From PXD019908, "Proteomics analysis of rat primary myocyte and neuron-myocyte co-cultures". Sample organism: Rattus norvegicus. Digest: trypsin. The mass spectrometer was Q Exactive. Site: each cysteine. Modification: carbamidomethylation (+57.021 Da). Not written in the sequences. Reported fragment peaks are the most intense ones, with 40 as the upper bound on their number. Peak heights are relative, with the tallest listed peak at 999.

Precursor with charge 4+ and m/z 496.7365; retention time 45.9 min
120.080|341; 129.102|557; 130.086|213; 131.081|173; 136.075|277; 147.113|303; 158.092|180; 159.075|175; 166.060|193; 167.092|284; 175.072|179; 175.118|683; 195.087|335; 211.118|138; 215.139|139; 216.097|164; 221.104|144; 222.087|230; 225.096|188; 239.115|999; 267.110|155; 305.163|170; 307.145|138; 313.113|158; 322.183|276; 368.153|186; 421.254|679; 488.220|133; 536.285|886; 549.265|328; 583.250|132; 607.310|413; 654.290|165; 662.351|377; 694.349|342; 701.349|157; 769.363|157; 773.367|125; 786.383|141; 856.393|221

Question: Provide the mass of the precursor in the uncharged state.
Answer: The calculation (m/z − 1.00728) × 4 returns 1982.917 Da.

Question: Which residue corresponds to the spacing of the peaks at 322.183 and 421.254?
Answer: The observed gap, 99.071, agrees with the residue mass of valine (V), 99.068.

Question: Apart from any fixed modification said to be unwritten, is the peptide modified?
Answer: No, nothing to report.

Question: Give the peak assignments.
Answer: 239.115 (b2), 536.285 (y4), 175.118 (y1), 421.254 (y3), 607.310 (y5), 694.349 (y6), 120.080 (immonium F), 322.183 (y2), 225.096 (internal HS), 368.153 (b3), 158.092 (y1-NH3), 159.075 (internal SA), 131.081 (internal SA-CO), 305.163 (y2-NH3), 654.290 (b6), 216.097 (internal SQ), 701.349 (y12++), 267.110 (internal HE), 221.104 (b2-H2O), 211.118 (a2), 583.250 (b5)

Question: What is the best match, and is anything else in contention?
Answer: THESQALDRDHSADVFR 99%

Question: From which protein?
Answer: Prostacyclin synthase (Ptgis, Q62969), residues 190 to 206; number of other genes with the same peptide: 1.